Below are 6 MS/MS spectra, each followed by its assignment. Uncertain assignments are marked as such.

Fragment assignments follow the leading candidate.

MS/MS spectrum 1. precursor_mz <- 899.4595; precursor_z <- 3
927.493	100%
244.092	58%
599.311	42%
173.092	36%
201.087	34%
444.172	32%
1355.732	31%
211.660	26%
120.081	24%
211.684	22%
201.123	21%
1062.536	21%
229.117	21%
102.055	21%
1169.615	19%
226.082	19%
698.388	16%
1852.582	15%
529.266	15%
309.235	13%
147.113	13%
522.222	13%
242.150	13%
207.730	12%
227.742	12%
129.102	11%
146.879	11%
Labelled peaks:
E immonium 102.055
y1-H2O 129.102
y1 147.113
a2 173.092
b2 201.087
int. SI 201.123
int. EN-H2O 226.082
int. LD 229.117
int. LQ 242.150
int. EN 244.092
b4 444.172
y5 599.311
y6 698.388
y9 927.493
y11 1169.615
y13 1355.732
Proposed sequence: AENELQSILDEVSVEIGTAVSEHVK
Posterior probability: 0.90
Mass error: +0.5 ppm
Share of listed intensity explained: 72%
Bond coverage: 8 of 24
Protein: Regulatory protein YlbF (ylbF, O34412)
Location: 96-120
Species: Bacillus subtilis

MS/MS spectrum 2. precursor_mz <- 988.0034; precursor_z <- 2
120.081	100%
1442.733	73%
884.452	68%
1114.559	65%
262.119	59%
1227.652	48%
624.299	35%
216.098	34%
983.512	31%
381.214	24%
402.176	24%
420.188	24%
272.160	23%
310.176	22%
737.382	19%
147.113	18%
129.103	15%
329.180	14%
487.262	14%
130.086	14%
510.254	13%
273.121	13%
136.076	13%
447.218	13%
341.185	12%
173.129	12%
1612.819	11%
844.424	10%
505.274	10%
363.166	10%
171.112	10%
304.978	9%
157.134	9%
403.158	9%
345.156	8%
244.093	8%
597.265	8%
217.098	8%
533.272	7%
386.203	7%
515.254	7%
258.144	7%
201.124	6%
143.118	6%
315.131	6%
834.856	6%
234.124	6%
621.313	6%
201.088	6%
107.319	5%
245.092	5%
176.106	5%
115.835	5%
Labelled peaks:
F immonium 120.081
y1-H2O 129.103
y1-NH3 130.086
Y immonium 136.076
int. GI-CO 143.118
y1 147.113
int. GI 171.112
int. IS-CO 173.129
int. EA 201.088
int. IS 201.124
int. NT 216.098
a2 234.124
int. NE 244.093
b2-NH3 245.092
int. GIS 258.144
b2 262.119
int. TGI 272.160
int. NTG 273.121
y2 310.176
int. NEA 315.131
int. ISQ 329.180
b3-H2O 345.156
b3 363.166
y3 381.214
int. NTGI 386.203
b4-H2O 402.176
b4-NH3 403.158
b4 420.188
a5 505.274
y4 510.254
b5 533.272
y5 624.299
y6 737.382
b8-NH3 844.424
y7 884.452
y8 983.512
y9 1114.559
y10 1227.652
y12 1442.733
Proposed sequence: FNTGISQLMVFINEAYK
Posterior probability: 0.99
Mass error: +0.1 ppm
Share of listed intensity explained: 88%
Bond coverage: 14 of 16
Protein: Leucine--tRNA ligase (leuS, P36430)
Location: 673-689
Species: Bacillus subtilis

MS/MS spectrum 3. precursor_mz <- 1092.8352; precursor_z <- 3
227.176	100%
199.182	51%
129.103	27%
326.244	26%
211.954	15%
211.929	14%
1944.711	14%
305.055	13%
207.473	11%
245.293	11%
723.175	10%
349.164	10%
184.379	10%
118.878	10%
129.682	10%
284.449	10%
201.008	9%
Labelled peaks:
y1-H2O 129.103
a2 199.182
b2 227.176
b3 326.244
Proposed sequence: ILVMNEDGTMNENALQYQGMDRFEC[+71.0371]RK
Posterior probability: 0.60

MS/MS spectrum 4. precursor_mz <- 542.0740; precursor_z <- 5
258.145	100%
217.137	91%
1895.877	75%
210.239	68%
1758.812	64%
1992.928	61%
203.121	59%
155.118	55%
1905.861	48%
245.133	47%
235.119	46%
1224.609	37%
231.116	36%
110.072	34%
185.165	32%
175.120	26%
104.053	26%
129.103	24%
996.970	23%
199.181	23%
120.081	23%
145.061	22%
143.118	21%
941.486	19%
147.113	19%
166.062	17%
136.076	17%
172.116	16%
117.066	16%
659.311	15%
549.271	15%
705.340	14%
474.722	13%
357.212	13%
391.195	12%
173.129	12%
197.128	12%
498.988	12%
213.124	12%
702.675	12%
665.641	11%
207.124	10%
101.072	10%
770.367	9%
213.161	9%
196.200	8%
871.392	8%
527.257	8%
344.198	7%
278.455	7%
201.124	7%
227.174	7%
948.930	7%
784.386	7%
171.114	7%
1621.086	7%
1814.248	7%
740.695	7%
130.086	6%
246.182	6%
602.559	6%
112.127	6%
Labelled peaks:
Q immonium 101.072
M immonium 104.053
H immonium 110.072
a2 117.066
Y immonium 136.076
b2 145.061
y1 175.120
b3 258.145
int. LVM 344.198
b4 357.212
y9-NH3^2 527.257
y19^3 702.675
y13^2 705.340
y16-NH3^2 871.392
y8 941.486
y18^2 996.970
y11 1224.609
y16 1758.812
y17 1895.877
y18 1992.928
Proposed sequence: SGLVMLLPHGYEGQGPEHSSGRIER
Posterior probability: 0.90
Mass error: -0.3 ppm
Share of listed intensity explained: 41%
Bond coverage: 11 of 24
Protein: 2-oxoglutarate dehydrogenase E1 component (odhA, P23129)
Location: 716-740
Species: Bacillus subtilis

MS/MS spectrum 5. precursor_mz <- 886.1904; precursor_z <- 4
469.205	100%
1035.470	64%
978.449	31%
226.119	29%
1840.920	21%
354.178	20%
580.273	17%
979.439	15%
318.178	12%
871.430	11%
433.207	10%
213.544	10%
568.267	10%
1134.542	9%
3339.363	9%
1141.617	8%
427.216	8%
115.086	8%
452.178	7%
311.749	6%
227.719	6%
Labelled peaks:
int. PQ 226.119
y3 318.178
int. PQQ 354.178
int. PSEL 427.216
y4 433.207
int. PQQD 469.205
y5 580.273
b16^2 871.430
y9 978.449
y10 1035.470
y11 1134.542
b11 1141.617
b17 1840.920
Proposed sequence: AVVQIHHGGIEC[+71.0371]PSELVPQQDVVGPSDVFDNGK
Posterior probability: 0.90
Protein: Probable NADH-dependent flavin oxidoreductase YqiG (yqiG, P54524)
Location: 101-133
Species: Bacillus subtilis

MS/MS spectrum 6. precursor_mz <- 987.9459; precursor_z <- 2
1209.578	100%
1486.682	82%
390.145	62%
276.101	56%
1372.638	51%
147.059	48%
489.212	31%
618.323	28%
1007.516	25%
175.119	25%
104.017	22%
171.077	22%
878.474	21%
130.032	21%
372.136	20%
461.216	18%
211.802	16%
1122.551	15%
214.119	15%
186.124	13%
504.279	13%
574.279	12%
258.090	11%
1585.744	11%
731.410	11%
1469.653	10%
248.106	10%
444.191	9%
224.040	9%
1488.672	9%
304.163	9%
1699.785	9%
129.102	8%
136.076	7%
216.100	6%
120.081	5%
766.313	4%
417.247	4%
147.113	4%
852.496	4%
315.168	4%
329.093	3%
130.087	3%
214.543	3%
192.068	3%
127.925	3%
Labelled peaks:
F immonium 120.081
Y immonium 136.076
a1 147.059
y1 175.119
int. NV-CO 186.124
int. NV 214.119
int. TN 216.100
a2 248.106
b2-H2O 258.090
b2 276.101
y2 304.163
int. TNV 315.168
b3-H2O 372.136
b3 390.145
y3 417.247
a4 461.216
b4 489.212
y4 504.279
y5 618.323
y6 731.410
b6 766.313
y7 878.474
y8 1007.516
y9 1122.551
y10 1209.578
y11 1372.638
y12-NH3 1469.653
y12 1486.682
y13 1585.744
y14 1699.785
Proposed sequence: C[+71.0371]TNVNYSDEFINSLER
Posterior probability: 0.90
Protein: Type II methyltransferase M2.BsuMI (ydiP, O34680)
Location: 365-380
Species: Bacillus subtilis

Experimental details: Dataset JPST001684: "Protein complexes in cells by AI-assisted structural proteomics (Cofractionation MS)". This sample is of Bacillus subtilis subsp. subtilis str. 168 origin. B. subtilis 168 cells crosslinked in cell with DSSO or untreated, lysed, native size-exclusion co-fractionation, trypsin digestion, C18 cleanup; label-free LC-MS/MS on Q Exactive HF with Ultimate 3000, 90 min gradient; MaxQuant peak lists. The protease used was trypsin.